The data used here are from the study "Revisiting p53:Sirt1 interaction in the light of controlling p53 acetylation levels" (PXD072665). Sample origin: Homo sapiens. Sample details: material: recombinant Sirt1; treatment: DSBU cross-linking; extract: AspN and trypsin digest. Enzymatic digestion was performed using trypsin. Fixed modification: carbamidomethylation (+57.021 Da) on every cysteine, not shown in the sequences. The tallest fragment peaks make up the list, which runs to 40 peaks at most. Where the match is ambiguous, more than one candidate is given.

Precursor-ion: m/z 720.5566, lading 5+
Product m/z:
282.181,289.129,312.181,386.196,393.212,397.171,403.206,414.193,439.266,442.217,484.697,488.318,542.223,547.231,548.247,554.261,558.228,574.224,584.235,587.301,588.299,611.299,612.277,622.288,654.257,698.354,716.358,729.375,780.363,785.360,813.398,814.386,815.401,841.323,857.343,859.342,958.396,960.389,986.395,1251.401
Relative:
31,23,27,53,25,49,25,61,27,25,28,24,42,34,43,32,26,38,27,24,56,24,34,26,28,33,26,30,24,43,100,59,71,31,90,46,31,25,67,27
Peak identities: 282.181 (internal PLA); 312.181 (y2); 386.196 (a3); 397.171 (b3-NH3); 414.193 (b3); 442.217 (y3-NH3); 484.697 (b8-H2O 2+); 542.223 (b9 2+); 574.224 (b4); 587.301 (y4); 654.257 (b5-NH3); 716.358 (y5); 813.398 (y6); 857.343 (b7); 958.396 (a8); 986.395 (b8)
Ranking:
#1 CPRCPADEPLAIMKPEIVFFGEN[Deamidated]LPEQFHR | very low, 35%
#2 CPRCPADEPLAIMKPEIVFFGENLPEQFHR selected as M+1 | very low, 30%
#3 CPRCPADEPLAIMKPEIVFFGENLPEQ[Deamidated]FHR | very low, 10%
#4 none of these | very low, 25%
Neutral mass: 3597.747 Da